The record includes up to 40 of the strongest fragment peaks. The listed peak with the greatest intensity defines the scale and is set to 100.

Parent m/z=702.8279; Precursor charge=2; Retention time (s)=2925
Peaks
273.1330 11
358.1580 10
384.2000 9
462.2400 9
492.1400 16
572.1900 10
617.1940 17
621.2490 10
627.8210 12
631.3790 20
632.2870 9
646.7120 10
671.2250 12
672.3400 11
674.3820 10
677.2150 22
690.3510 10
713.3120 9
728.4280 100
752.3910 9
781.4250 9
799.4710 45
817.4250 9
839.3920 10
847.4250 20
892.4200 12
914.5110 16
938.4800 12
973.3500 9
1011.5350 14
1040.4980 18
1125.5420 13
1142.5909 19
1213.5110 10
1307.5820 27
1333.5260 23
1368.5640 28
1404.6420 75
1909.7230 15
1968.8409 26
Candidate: DM[+15.9949]NDNAPTIEIR
Estimated probability: 0.90
Modified residues: oxidation on M2
Calculated mass: 1403.6351 Da
Error: +4.4 ppm
Share of listed intensity explained: 44%
Backbone bonds with an ion: 5 of 11
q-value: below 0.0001
Protein: Protocadherin-1 (PCDH1, Q08174)
Residues whose order the peaks leave open: D1-M2, N3-D4, T8-R12
Fragment ions: 492.1400: b4, 631.3790: y5, 677.2150: b6, 728.4280: y6, 799.4710: y7, 1125.5420: y10-NH3, 1142.5909: y10, 1213.5110: b11-NH3, 1404.6420: prec

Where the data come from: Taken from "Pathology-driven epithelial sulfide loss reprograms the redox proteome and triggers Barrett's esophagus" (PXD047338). organism=Homo sapiens. Conditions of this sample: material: esophageal biopsy. Enzyme: trypsin. Instrument: timsTOF Pro 2.